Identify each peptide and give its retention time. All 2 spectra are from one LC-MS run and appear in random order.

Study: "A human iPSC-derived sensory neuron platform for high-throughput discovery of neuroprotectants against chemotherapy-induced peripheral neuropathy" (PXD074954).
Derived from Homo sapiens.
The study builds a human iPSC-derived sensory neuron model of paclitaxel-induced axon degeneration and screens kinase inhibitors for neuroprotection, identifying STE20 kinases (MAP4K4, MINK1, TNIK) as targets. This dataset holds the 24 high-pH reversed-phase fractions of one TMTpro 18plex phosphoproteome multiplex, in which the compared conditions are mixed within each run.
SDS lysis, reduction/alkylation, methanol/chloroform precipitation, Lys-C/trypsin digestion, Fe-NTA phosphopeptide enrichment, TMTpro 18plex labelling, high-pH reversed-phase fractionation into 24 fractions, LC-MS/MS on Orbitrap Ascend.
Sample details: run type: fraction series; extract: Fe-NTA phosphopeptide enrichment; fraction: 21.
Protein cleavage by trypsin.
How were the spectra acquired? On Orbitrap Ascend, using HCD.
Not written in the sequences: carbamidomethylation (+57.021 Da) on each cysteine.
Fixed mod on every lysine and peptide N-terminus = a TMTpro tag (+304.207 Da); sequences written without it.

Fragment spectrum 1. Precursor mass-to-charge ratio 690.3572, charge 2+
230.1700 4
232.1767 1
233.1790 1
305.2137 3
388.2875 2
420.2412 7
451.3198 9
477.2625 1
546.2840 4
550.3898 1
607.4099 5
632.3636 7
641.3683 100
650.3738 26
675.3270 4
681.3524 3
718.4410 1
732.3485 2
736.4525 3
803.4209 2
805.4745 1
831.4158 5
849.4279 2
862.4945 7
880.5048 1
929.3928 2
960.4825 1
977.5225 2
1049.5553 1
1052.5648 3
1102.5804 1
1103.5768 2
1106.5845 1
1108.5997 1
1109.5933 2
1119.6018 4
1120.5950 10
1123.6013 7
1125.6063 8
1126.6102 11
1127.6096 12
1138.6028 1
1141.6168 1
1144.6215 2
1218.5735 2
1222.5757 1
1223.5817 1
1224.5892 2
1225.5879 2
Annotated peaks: 451.3198 = y1; 550.3898 = y2; 607.4099 = y3; 736.4525 = y4; 420.2412 = b1; 477.2625 = b2; 929.3928 = b6; 718.4410 = y4-H2O; 805.4745 = y5-H3PO4; 862.4945 = y6-H3PO4; 546.2840 = b3-H3PO4; 675.3270 = b4-H3PO4; 732.3485 = b5-H3PO4; 831.4158 = b6-H3PO4; 641.3683 = precursor-H3PO4(2+); 681.3524 = precursor-H2O(2+); 305.2137 = cleaved tag
What it could be: {"DGS[Phospho]EGVK": "almost certain"}
Recorded at 32.8 min

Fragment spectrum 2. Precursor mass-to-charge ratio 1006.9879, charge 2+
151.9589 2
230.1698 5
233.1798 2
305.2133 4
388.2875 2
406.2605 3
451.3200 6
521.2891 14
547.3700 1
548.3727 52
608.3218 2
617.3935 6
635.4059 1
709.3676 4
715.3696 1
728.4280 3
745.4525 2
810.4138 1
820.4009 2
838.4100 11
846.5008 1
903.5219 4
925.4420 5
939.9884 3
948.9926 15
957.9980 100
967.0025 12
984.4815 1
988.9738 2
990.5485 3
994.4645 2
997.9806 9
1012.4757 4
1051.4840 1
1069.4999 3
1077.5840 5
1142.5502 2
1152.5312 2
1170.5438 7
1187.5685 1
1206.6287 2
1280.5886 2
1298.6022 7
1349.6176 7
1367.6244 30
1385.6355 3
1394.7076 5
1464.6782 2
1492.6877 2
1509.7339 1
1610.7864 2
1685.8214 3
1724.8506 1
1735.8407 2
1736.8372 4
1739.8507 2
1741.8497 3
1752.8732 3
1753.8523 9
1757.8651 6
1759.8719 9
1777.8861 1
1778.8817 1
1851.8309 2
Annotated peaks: 451.3200 = y1; 548.3727 = y2; 715.3696 = y3; 1492.6877 = y11; 406.2605 = b1; 521.2891 = b2; 608.3218 = b3; 709.3676 = b4; 838.4100 = b5; 925.4420 = b6; 1012.4757 = b7; 1069.4999 = b8; 1170.5438 = b9; 1298.6022 = b10; 617.3935 = y3-H3PO4; 745.4525 = y4-H3PO4; 846.5008 = y5-H3PO4; 903.5219 = y6-H3PO4; 990.5485 = y7-H3PO4; 1077.5840 = y8-H3PO4; 1206.6287 = y9-H3PO4; 1394.7076 = y11-H3PO4; 1509.7339 = y12-H3PO4; 820.4009 = b5-H2O; 994.4645 = b7-H2O; 1051.4840 = b8-H2O; 1152.5312 = b9-H2O; 1280.5886 = b10-H2O; 1367.6244 = b11-H3PO4; 1464.6782 = b12-H3PO4; 810.4138 = a5; 984.4815 = a7; 1142.5502 = a9; 957.9980 = precursor-H3PO4(2+); 997.9806 = precursor-H2O(2+); 305.2133 = cleaved tag
What it could be: {"TDSTESSGTQS[Phospho]PK": "almost certain"}
Recorded at 28.8 min